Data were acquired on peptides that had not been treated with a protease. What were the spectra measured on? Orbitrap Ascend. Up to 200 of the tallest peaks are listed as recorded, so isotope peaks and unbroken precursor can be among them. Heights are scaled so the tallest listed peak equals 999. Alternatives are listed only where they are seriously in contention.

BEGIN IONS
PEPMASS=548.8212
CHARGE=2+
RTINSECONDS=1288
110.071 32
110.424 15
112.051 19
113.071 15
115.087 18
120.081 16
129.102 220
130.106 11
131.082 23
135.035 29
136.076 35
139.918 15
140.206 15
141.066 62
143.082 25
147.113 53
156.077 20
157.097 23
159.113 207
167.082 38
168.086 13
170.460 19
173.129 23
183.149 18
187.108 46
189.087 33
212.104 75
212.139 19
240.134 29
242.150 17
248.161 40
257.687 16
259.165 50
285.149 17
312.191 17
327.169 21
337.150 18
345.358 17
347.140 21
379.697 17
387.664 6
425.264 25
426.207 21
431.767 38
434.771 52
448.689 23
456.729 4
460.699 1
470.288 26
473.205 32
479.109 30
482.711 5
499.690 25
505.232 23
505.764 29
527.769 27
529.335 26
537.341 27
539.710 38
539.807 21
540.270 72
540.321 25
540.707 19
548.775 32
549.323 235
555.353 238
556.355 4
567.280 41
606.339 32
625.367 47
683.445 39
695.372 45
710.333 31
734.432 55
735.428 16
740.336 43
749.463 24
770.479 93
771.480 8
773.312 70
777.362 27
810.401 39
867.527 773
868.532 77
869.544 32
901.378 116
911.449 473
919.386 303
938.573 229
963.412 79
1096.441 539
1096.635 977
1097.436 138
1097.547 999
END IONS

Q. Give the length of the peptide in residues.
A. 11 residues in total.

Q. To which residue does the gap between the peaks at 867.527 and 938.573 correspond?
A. gap=71.046; residue=alanine (A); residue mass=71.037

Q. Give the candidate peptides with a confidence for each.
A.
  GTAPSKPPLTK 99%

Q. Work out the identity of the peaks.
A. {"129.10": "y1-H2O", "130.11": "y1-H2O M+1", "131.08": "a2", "141.07": "b2-H2O", "147.11": "y1", "212.10": "b3-H2O", "248.16": "y2", "312.19": "PLT internal", "327.17": "b4", "425.26": "y8-H2O^2", "537.34": "y5-H2O", "555.35": "y5", "556.36": "y5 M+1", "683.45": "y6", "770.48": "y7", "771.48": "y7 M+1", "867.53": "y8", "868.53": "y8 M+1", "938.57": "y9", "1096.64": "precursor"}

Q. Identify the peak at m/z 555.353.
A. That's y5 at m/z 555.353, in other words the last 5 residues (PPLTK), charge 1+.

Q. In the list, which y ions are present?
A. y1, y2, y5, y6, y7, y8 and y9.